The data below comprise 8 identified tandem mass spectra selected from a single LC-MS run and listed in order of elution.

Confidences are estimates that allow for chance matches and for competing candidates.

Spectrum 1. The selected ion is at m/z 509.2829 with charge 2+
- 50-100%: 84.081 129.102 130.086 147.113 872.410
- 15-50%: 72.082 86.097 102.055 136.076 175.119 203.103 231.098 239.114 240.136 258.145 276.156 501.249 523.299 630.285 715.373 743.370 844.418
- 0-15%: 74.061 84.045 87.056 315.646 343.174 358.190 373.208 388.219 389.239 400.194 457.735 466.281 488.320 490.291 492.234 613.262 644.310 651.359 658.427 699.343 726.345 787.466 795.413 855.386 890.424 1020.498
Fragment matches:
- 147.113: y1
- 129.102: y1-H2O
- 130.086: y1-NH3
- 84.081: immonium K-NH3
- 203.103: a2
- 102.055: immonium E
- 231.098: b2
- 72.082: immonium V
- 84.045: immonium E-H2O
- 787.466: y7
- 658.427: y6
- 87.056: immonium N
- 74.061: a1
- 488.320: y4
What it could be:
* TEEAVNKVK 0.85
* another sequence or form 0.15
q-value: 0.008

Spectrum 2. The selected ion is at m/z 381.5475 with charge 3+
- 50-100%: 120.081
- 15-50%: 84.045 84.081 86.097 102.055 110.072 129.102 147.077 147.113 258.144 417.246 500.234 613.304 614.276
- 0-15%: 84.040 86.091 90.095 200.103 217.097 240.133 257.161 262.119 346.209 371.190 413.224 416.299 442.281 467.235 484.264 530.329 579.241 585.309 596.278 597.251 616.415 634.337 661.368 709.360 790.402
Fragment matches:
- 129.102: y1-H2O
- 86.097: immonium L/I
- 84.081: immonium K-NH3
- 102.055: immonium E
- 84.045: immonium E-H2O
- 417.246: y4
- 147.113: y1
- 613.304: b5
- 258.144: y2-NH3
- 346.209: y3
- 467.235: b4-NH3
- 596.278: b5-NH3
- 484.264: b4
- 530.329: y5
- 257.161: y2-H2O
- 413.224: b3
- 585.309: a5
- 709.360: b6-NH3
What it could be:
* QRQAELAAQK 0.99
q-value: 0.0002

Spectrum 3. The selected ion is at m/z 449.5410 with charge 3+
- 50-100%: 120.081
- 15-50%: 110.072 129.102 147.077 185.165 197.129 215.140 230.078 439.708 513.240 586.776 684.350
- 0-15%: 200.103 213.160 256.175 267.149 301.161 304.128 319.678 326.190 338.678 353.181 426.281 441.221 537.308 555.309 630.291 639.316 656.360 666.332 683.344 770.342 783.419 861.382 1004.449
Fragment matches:
- 120.081: immonium F
- 513.240: y10^2
- 586.776: y11^2
- 439.708: y9^2
- 147.077: a2
- 338.678: y7^2
- 301.161: y3-H2O
- 630.291: y12^2
- 304.128: b3-H2O
- 861.382: y9-NH3
What it could be:
* SSFFSDRGGSGSR 0.90
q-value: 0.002

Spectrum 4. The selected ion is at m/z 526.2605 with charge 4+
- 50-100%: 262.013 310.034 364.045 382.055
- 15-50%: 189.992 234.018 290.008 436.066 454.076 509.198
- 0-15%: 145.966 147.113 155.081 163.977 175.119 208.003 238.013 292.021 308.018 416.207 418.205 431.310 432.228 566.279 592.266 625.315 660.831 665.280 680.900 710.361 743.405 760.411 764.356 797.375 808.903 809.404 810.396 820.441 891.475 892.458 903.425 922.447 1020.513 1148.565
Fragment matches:
- 660.831: y11^2
- 625.315: y10^2
- 566.279: y9-NH3^2
- 891.475: y7
- 665.280: b8-H2O
- 147.113: y1
- 1020.513: y8
- 820.441: y6
- 710.361: y12^2
- 809.404: y15-NH3^2
- 764.356: b9-H2O
- 922.447: y17-NH3^2
- 431.310: y3
- 808.903: y15-H2O^2
- 1148.565: y9
What it could be:
* SGPPEGGTVATQEAEMEKRK 0.90
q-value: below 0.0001

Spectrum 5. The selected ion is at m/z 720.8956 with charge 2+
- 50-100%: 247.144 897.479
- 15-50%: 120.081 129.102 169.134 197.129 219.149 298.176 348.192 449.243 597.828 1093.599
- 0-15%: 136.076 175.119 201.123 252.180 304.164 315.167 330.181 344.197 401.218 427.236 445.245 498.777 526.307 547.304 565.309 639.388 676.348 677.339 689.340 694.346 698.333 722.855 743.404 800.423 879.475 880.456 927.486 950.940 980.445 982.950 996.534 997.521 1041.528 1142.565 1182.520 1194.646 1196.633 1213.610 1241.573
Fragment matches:
- 897.479: y9
- 247.144: b2
- 449.243: y9^2
- 219.149: a2
- 1093.599: y11
- 169.134: int PV-CO
- 348.192: b3
- 298.176: int VTP
- 597.828: y12^2
- 120.081: immonium F
- 197.129: int PV
- 129.102: y1-H2O
- 201.123: int VT
- 547.304: y11^2
- 1194.646: y12
- 565.309: int PGPQGK
- 526.307: b5-H2O
- 743.404: y7
- 800.423: y8
- 879.475: y9-H2O
- 498.777: y10^2
- 427.236: b4-H2O
- 445.245: b4
- 880.456: y9-NH3
- 330.181: b3-H2O
- 315.167: y3-H2O
What it could be:
* FVTPVPGPQGKEGK 0.90
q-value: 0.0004

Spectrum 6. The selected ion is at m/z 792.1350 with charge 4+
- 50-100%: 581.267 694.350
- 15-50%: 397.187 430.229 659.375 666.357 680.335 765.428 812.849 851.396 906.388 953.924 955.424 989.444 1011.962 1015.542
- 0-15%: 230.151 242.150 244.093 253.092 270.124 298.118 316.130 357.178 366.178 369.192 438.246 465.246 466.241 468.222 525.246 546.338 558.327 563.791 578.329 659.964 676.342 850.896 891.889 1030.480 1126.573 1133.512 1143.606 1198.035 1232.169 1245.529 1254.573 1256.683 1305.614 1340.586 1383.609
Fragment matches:
- 955.424: b18^2
- 430.229: y4
- 659.375: y6
- 1015.542: y9
- 1011.962: b19^2
- 812.849: b16^2
- 1126.573: y10-NH3
- 1143.606: y10
- 558.327: y5
- 1133.512: b21^2
- 1245.529: b12
- 1256.683: y11
- 357.178: int LQD
- 563.791: y10-NH3^2
What it could be:
* VDGSQGDRGQMNHNGAWVLQDQLTKPEGK 0.90
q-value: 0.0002

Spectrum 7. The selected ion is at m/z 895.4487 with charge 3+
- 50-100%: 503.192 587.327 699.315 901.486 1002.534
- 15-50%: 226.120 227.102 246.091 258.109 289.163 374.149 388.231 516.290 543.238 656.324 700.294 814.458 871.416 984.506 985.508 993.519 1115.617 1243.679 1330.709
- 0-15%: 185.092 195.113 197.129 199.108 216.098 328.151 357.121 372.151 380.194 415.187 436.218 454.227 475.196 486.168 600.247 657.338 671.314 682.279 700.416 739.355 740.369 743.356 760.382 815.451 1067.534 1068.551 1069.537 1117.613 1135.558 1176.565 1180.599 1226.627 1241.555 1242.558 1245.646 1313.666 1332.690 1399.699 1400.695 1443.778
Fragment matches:
- 1002.534: y9
- 699.315: b6
- 901.486: y8
- 503.192: b4
- 587.327: y5
- 1115.617: y10
- 1330.709: y12
- 289.163: y2
- 516.290: y4
- 388.231: y3
- 814.458: y7
- 985.508: y9-NH3
- 374.149: b3
- 993.519: y18^2
- 1243.679: y11
- 543.238: int PETSQ
- 258.109: int QE
- 656.324: int PETSQL
- 227.102: int EP
- 246.091: b2
- 216.098: int SQ
- 328.151: int PET
- 372.151: int NQE
- 486.168: b4-NH3
- 700.416: y6
- 197.129: int PV
- 1242.558: b11 13C
- 475.196: a4
- 600.247: b5
- 671.314: a6
- 1241.555: b11
- 357.121: b3-NH3
- 199.108: int EP-CO
- 454.227: int QEPV
What it could be:
* MNQEPVPETSQLSQLTSNLAQVNR 0.99
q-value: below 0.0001

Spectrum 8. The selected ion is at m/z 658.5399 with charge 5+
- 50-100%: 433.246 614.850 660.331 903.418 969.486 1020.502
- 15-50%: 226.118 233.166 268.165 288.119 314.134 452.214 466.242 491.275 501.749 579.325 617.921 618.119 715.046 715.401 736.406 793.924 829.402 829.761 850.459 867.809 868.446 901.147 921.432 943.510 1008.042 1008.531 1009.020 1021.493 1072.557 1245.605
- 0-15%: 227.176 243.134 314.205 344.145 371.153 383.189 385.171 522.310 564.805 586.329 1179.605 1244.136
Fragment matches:
- 614.850: y10^2
- 793.924: y13^2
- 943.510: y15^2
- 1008.042: y16^2
- 736.406: y12^2
- 850.459: y14^2
- 491.275: y12^3
- 715.046: y17^3
- 522.310: y8^2
- 586.329: y9^2
What it could be:
* GFPTDATLDDIKEWLDDKGQILNIQMRR 0.90
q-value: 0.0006

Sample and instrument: Species: Mus musculus. Conditions of this sample: material: nuclear extract; extract: GFP-trap immunoprecipitate. The digest was prepared with trypsin. Instrument = Q Exactive HF-X; fragmentation = HCD.